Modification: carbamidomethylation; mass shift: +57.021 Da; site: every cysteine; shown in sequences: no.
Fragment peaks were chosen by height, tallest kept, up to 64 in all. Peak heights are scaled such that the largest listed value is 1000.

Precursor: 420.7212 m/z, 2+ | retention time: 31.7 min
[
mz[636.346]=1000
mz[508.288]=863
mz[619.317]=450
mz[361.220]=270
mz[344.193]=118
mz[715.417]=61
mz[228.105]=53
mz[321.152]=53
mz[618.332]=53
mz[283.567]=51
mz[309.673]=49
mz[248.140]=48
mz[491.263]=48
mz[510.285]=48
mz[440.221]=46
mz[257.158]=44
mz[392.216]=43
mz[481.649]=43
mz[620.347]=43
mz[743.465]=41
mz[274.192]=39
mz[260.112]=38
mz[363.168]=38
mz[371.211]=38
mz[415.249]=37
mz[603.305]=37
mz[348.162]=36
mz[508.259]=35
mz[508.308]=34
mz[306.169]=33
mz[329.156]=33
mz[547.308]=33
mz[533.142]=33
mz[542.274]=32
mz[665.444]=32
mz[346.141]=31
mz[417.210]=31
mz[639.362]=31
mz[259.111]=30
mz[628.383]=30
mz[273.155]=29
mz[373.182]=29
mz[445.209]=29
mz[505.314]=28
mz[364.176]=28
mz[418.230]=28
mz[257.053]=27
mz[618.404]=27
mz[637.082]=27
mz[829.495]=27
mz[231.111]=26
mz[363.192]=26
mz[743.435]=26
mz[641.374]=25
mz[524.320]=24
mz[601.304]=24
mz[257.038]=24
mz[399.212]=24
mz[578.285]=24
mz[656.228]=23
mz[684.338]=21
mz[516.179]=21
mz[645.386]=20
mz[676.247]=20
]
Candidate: GFQFSVR, secure, 99%
Error: -1.4 ppm; Explained intensity: 64%; From protein: Alkanesulfonate monooxygenase (CCNA_01227, A0A0H3C8Y1); Species: Caulobacter vibrioides; Order not shown by the fragments: V6-R7
Fragment annotation:
- y2-NH3, 257.158
- y2, 274.192
- y5-H2O 2+, 309.673
- y3-NH3, 344.193
- y3, 361.220
- QFS internal, 363.168
- y6 2+, 392.216
- y4-NH3, 491.263
- y4, 508.288
- y5-H2O, 618.332
- y5-NH3, 619.317
- y5, 636.346

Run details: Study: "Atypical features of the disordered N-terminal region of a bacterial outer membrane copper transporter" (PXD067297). The biological source of the sample is Caulobacter vibrioides NA1000. Sample details: strain: NA1000; medium: PYE. Enzymatic digestion was performed using trypsin. Analysis was carried out on timsTOF Pro.